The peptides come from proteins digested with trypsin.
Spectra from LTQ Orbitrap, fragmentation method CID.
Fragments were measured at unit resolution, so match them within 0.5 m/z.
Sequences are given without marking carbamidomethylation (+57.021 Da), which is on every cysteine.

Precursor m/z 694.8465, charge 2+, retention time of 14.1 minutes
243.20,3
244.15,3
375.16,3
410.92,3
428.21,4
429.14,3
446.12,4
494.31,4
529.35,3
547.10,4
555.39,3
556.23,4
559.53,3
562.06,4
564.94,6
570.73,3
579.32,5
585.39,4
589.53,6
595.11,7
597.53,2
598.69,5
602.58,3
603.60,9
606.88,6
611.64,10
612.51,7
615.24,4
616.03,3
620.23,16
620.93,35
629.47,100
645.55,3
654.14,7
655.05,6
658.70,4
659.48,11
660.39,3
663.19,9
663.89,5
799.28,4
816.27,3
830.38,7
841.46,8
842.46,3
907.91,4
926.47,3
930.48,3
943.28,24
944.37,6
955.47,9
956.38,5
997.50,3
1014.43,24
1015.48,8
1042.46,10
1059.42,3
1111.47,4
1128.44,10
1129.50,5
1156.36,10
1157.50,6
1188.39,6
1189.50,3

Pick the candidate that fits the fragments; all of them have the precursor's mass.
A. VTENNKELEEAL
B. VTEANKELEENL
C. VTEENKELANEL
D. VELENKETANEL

C: VTEENKELANEL.

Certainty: 99%
Fragment matches: 375.16 y3; 446.12 y4; 816.27 y7; 930.48 y8; 1059.42 y9; 1188.39 y10; 830.38 b7; 943.28 b8; 1014.43 b9; 1128.44 b10; 629.47 b11(2+); 428.21 y4-18; 799.28 y7-17; 1042.46 y9-17; 556.23 b5-17; 926.47 b8-17; 997.50 b9-17; 1111.47 b10-17; 620.23 b11-18(2+); 944.37 b8 isotope; 1015.48 b9 isotope; 1129.50 b10 isotope; 1189.50 y10 isotope